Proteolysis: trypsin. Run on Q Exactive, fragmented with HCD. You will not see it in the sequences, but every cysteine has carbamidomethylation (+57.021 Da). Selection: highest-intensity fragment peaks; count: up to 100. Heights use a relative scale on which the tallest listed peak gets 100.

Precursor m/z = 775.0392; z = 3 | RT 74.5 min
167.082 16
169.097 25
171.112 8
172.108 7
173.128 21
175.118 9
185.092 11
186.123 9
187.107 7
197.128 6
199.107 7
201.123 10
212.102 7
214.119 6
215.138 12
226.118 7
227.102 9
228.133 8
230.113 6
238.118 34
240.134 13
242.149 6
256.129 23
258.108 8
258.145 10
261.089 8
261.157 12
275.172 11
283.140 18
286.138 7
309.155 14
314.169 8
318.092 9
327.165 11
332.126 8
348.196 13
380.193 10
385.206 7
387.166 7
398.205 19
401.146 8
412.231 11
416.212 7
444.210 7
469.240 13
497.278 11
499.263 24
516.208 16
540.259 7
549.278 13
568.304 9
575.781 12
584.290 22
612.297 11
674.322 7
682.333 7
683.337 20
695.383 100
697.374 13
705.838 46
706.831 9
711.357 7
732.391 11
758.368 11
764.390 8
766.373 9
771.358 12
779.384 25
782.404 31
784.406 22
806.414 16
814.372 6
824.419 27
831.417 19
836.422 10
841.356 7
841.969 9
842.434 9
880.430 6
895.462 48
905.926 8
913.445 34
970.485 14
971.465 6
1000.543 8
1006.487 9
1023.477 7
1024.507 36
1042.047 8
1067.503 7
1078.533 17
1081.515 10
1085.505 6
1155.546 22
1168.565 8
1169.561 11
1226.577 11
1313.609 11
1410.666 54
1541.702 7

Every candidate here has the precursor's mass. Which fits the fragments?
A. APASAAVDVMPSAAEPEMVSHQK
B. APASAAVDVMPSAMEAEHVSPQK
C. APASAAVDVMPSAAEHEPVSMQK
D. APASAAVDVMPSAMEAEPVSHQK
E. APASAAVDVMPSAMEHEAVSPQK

Candidate D, APASAAVDVMPSAMEAEPVSHQK. b and y ion matches: 20 for A, 23 for B, 18 for C, 25 for D and 20 for E.

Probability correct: 98%
Interpreted peaks:
275.172  y2
412.231  y3
499.263  y4
695.383  y6
348.196  y6^2
824.419  y7
895.462  y8
1024.507  y9
1155.546  y10
1226.577  y11
1313.609  y12
1410.666  y13
705.838  y13^2
1541.702  y14
771.358  y14^2
169.097  b2
240.134  b3
327.165  b4
398.205  b5
469.240  b6
568.304  b7
683.337  b8
782.404  b9
913.445  b10
1168.565  b13
258.145  y2-NH3
806.414  y7-H2O
1006.487  y9-H2O
309.155  b4-H2O
380.193  b5-H2O
764.390  b9-H2O
167.082  internal-PS-H2O
171.112  internal-AV
185.092  internal-PS
187.107  internal-VS
197.128  internal-PV
199.107  internal-EP-CO
212.102  internal-ASA-H2O
227.102  internal-EP
230.113  internal-ASA
238.118  internal-PAS-H2O
242.149  internal-AAV
256.129  internal-PAS
261.089  internal-ME
286.138  internal-AVD
314.169  internal-VDV
332.126  internal-AME
385.206  internal-AVDV
516.208  internal-PSAME
549.278  internal-PVSHQ
1169.561  b13 13C